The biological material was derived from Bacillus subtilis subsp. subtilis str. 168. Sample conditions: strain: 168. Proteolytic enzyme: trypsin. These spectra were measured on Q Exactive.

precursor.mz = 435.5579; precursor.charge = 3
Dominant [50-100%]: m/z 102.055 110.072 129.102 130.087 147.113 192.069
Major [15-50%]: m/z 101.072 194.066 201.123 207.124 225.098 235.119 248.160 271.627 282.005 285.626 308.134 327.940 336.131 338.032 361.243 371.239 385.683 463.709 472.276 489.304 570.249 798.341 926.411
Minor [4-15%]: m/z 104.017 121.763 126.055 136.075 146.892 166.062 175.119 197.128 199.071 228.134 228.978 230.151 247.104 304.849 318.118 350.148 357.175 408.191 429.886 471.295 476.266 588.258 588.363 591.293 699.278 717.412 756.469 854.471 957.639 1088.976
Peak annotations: -
Leading candidate: unidentified
Observed mass: 1303.652 Da